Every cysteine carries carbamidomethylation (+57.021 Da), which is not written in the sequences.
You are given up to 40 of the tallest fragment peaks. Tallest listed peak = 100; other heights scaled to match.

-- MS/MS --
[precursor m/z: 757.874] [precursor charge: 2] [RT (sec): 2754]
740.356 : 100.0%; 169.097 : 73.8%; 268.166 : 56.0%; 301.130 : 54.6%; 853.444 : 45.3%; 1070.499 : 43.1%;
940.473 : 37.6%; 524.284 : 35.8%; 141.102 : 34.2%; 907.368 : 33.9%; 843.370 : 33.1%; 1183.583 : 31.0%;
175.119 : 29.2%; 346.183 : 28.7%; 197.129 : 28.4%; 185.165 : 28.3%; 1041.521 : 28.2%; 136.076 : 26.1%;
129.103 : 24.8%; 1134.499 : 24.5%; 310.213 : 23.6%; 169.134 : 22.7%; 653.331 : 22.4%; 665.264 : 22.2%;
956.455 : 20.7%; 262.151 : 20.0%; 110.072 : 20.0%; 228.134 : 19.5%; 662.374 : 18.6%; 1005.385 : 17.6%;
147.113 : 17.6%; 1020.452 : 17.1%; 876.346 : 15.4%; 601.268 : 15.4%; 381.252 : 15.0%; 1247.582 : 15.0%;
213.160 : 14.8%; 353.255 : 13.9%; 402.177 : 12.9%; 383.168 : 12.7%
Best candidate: APVLNLNQGM[Oxidation]DNGR 99%
Modifications: oxidation on M10 | Molecular formula: C61H103N21O22S | Calculated monoisotopic mass: 1513.7307 Da | Cleavages seen: 8 of 13 | Protein: Starch-binding domain-containing protein 1 (STBD1, O95210) | Protein positions: 223-236 | Taxon: Homo sapiens | Residues whose order the peaks leave open: A1-P2, N7-Q8, G9-D11, N12-G13
Peak identities: [(175.119, "y1"), (346.183, "y3"), (665.264, "y6"), (907.368, "y8"), (1020.452, "y9"), (1134.499, "y10"), (1247.582, "y11"), (169.097, "b2"), (268.166, "b3"), (381.252, "b4"), (601.268, "y6-CH4SO"), (843.370, "y8-CH4SO"), (956.455, "y9-CH4SO"), (1070.499, "y10-CH4SO"), (1183.583, "y11-CH4SO"), (141.102, "a2"), (353.255, "a4"), (310.213, "internal-PVL")]

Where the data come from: Sampled organism(s): Homo sapiens. enzyme=trypsin. Instrument: Q Exactive Plus (fragmentation by HCD).